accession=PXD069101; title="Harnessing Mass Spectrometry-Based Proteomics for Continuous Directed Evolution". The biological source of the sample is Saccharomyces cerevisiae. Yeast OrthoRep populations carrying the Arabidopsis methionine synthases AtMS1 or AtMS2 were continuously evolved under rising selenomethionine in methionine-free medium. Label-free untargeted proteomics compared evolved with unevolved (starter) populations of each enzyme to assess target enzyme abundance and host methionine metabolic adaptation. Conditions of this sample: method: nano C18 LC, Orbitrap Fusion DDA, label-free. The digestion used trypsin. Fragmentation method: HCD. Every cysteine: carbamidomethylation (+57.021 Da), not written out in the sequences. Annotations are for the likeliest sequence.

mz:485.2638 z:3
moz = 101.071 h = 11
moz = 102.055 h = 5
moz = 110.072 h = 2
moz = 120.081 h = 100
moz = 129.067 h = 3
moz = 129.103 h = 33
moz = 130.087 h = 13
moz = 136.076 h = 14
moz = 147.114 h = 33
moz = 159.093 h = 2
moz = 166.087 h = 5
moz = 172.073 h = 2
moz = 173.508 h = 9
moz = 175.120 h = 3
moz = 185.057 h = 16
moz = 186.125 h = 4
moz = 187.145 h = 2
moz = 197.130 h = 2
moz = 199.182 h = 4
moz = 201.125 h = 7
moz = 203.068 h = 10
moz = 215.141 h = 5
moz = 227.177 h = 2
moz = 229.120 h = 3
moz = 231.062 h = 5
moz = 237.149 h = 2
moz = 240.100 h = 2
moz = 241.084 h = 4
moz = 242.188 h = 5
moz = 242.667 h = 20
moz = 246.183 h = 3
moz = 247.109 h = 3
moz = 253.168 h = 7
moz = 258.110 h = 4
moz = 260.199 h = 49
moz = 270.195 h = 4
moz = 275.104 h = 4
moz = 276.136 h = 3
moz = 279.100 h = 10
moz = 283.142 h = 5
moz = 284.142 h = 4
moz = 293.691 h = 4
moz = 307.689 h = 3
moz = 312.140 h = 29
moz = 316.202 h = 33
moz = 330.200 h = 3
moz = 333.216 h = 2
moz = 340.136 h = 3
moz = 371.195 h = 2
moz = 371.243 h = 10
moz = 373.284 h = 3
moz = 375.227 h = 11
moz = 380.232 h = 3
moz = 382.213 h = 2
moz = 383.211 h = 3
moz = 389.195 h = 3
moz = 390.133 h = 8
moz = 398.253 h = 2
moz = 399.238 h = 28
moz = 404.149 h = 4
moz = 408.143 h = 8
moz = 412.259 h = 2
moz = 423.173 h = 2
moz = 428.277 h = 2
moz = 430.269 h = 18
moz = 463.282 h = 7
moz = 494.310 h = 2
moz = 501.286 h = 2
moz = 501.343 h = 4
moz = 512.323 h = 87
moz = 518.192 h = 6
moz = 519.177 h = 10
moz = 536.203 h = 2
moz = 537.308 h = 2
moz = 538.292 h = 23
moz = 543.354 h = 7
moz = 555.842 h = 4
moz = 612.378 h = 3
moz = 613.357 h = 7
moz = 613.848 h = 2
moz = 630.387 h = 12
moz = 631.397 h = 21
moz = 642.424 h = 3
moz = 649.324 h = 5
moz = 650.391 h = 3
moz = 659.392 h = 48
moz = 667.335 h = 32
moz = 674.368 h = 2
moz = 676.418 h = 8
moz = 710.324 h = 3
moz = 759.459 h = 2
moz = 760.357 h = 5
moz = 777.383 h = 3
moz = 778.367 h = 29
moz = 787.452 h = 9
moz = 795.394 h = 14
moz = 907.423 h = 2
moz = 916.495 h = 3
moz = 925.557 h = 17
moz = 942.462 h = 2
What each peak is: y1+ +K 147.114, y2+ +I 260.199, y3+ +D 375.227, y4+ +Y 538.292, y5+ +E 667.335, y6+ +Q 795.394, y7+ +F 942.462, b2+ +LR 270.195, b3+ +E 399.238, b4+ +L 512.323, b5+ +F 659.392, b5++ 330.200, b6+ +Q 787.452, b7+ +E 916.495, y1-H2O+ 129.103, y1-NH3+ 130.087, y2-H2O+ 242.188, y5-H2O+ 649.324, y6-H2O+ 777.383, y6-NH3+ 778.367, y6-H2O++ 389.195, b2-NH3+ 253.168, b3-NH3+ 382.213, b4-H2O+ 494.310, a3+ 371.243, a5+ 631.397, a6+ 759.459, internal DI-CO 201.125, internal DI 229.120, internal QE-H2O 240.100, internal QE 258.110, internal FQ 276.136, internal YD 279.100, internal EYD-H2O 390.133, internal EYD 408.143, internal QEYD 536.203, imm Q 101.071, imm E 102.055, imm F 120.081, imm Y 136.076
Proposed peptides:
  LRELFQEYDIK, 0.99
Molecular formula: C67H104N16O20
Precursor mass error: +5.7 ppm
Matched intensity: 66%
Bonds covered: 9 of 10
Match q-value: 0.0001
Taxon: Saccharomyces cerevisiae
Neutral mass: 1452.770 Da
Order not shown by the fragments: L1-R2